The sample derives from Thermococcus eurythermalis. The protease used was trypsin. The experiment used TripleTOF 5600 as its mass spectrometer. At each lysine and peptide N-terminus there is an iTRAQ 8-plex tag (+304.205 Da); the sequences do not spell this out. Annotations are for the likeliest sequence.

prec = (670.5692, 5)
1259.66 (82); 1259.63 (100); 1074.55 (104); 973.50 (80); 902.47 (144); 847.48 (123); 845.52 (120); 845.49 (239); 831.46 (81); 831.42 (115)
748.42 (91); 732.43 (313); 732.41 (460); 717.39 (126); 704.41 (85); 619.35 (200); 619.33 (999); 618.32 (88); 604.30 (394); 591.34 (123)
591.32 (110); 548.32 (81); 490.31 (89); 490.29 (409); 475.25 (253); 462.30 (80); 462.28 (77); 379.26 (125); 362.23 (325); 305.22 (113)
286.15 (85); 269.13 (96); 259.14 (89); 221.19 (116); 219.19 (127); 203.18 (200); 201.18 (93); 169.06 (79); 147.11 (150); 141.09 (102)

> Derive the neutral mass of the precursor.
With 1.00728 as the proton mass, (m/z − 1.00728) × 5 = 3347.810 Da.

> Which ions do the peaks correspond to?
m/z 475.25: y4
m/z 604.30: y5
m/z 717.39: y6
m/z 831.42: y7
m/z 902.47: y8
m/z 973.50: y9
m/z 1074.55: y10
m/z 1259.63: y12
m/z 362.23: b1
m/z 490.29: b2
m/z 619.33: b3
m/z 732.41: b4
m/z 845.52: b5
m/z 1259.66: b19 2+
m/z 259.14: y2-NH3
m/z 462.30: a2
m/z 591.34: a3
m/z 704.41: a4
m/z 548.32: DK internal

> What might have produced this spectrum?
GQEILVEGIDKEAVGQTAANIEQATR (almost certain)

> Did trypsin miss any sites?
The enzyme failed to cut after K11, giving a count of 1.

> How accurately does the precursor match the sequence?
That is an error of -1.5 ppm, since the calculated m/z is 670.5702.